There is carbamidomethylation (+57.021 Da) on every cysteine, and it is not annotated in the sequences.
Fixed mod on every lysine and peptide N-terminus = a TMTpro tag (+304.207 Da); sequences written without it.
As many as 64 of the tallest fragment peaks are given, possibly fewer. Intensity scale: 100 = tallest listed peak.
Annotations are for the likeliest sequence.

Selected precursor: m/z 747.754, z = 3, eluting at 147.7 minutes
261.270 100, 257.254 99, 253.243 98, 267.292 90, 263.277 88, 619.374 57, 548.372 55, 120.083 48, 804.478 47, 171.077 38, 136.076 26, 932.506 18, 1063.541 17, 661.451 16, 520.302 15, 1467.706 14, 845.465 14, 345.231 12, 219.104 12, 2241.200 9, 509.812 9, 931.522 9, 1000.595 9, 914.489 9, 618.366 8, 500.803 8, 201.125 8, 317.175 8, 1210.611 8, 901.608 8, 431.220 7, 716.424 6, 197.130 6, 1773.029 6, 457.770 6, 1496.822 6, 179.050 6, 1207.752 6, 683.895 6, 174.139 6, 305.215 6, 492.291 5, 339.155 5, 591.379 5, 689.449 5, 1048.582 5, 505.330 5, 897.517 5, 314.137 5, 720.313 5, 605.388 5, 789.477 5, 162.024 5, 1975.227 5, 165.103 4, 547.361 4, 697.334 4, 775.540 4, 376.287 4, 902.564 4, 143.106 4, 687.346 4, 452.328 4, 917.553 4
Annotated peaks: 548.372 y2 +PK; 661.451 y3 +L; 520.302 b2 +SQ; 619.374 b3 +V; 716.424 b4 +P; 845.465 b5 +E; 932.506 b6 +S; 1063.541 b7 +M; 1210.611 b8 +F; 1467.706 b10 +QE; 914.489 b6-H2O; 591.379 a3; 120.083 F immonium; 305.215 intact tag
Putative peptide: SQVPESMFQEILPK
Confidence: 99%
PTMs: only the fixed ones | Formula: C89[13C]14H167N19[15N]4O29S | Explained intensity: 26% | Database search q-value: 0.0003 | Order not fixed by the main ion series: S1-Q2, Q9-E10, P13-K14

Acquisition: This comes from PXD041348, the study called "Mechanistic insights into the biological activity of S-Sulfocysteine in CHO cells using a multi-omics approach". The specimen is from Cricetulus griseus. Recorded for this sample: run type: fraction series; strain: CHO-K1 GS; material: cells; extract: tryptic peptides, high pH reversed-phase fraction; fraction: fraction 3. Digested with trypsin. Recorded on timsTOF Pro.